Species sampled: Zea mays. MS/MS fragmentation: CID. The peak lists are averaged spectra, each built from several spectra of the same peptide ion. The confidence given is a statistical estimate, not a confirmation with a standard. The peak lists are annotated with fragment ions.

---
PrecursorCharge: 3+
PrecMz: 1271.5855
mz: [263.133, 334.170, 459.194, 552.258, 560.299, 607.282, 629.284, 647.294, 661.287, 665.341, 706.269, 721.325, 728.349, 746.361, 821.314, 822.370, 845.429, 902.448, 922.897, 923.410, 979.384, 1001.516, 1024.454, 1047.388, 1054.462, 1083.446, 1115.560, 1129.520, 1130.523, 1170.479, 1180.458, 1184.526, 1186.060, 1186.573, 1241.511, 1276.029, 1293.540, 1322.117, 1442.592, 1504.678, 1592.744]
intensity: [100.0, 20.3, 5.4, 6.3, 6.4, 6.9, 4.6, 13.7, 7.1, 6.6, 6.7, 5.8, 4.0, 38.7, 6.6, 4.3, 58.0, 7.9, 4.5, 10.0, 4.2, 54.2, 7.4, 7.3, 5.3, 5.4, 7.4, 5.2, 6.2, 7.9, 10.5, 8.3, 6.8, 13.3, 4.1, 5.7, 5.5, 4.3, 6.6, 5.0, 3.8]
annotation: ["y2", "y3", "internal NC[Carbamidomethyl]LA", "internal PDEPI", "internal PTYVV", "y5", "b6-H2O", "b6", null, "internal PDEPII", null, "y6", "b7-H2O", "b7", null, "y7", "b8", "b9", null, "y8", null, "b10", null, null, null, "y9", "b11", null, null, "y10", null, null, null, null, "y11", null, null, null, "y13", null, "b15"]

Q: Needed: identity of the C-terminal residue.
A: Phenylalanine, F.

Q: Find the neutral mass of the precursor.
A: That works out to 3811.735 Da: (m/z − 1.00728) × 3.

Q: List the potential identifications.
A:
1) GDIPTYVVGVNADQYNPDEPIISNASC[Carbamidomethyl]TTNC[Carbamidomethyl]LAPF: 99%

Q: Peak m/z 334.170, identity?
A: m/z 334.170 is due to y3, that is, the last 3 residues (APF), charge 1+.